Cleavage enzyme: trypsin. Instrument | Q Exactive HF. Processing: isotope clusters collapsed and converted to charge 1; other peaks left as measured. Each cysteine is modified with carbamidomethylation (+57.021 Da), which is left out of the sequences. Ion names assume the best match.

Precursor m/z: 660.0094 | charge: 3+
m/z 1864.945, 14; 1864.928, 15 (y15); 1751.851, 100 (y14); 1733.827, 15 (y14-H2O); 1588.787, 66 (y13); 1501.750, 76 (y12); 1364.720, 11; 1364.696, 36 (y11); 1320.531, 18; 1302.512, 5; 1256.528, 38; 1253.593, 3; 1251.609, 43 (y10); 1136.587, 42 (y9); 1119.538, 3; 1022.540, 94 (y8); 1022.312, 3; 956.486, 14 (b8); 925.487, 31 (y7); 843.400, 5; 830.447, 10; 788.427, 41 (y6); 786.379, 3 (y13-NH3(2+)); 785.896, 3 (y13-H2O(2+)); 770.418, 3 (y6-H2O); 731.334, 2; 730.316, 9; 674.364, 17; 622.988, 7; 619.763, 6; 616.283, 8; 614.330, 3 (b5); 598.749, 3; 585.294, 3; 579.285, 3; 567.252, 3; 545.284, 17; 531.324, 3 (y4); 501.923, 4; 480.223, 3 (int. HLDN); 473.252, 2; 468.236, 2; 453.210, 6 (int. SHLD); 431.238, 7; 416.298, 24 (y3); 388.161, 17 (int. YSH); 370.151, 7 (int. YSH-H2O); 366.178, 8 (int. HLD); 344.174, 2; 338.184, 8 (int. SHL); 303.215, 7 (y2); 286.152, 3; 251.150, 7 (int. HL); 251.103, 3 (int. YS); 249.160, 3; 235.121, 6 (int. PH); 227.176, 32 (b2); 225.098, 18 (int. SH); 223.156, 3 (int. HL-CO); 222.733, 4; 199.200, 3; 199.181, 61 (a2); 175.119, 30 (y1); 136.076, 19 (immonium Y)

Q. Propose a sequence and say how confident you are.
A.
- ILYSHLDNPHEQDIKR | firm

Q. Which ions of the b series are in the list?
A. b2, b5 and b8.

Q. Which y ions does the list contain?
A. y1, y2, y3, y4, y6, y7, y8, y9, y10, y11, y12, y13, y14 and y15.

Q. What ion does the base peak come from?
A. Identity of m/z 1751.851: y14 - the last 14 residues (YSHLDNPHEQDIKR), charge 1+.